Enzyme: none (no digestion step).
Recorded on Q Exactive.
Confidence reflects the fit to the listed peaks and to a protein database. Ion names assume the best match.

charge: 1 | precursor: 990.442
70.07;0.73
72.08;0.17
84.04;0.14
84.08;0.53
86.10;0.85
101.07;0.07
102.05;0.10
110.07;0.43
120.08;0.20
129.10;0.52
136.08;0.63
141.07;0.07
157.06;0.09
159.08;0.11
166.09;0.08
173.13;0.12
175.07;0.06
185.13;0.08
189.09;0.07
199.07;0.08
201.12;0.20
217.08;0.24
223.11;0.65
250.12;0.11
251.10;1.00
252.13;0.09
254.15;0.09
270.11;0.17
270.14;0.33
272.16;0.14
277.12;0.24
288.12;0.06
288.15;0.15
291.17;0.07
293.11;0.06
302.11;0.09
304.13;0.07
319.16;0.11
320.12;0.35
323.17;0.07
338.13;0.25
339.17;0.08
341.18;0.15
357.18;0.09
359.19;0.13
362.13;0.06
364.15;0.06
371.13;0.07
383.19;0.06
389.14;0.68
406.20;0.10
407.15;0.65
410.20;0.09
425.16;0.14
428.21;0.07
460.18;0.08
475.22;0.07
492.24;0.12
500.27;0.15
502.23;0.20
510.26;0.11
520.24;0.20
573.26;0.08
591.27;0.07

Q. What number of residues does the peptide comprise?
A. It contains 9 residues.

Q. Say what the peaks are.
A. 84.04 Imm-E-H2O; 86.10 Imm-L/I; 102.05 Imm-E; 120.08 Imm-F; 136.08 Imm-Y; 166.09 y1; 223.11 a2; 251.10 b2; 254.15 int(SIA-H2O); 270.11 int(ASE-H2O); 270.14 int(SSI-H2O); 272.16 int(SIA); 277.12 y2-H2O; 288.12 int(ASE); 288.15 int(SSI); 338.13 b3; 359.19 int(SSIA); 364.15 y3-H2O; 407.15 b4-H2O; 425.16 b4; 520.24 b5-H2O; 591.27 b6-H2O

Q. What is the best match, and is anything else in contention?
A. SYSSIASEF
Chance of being right: 0.99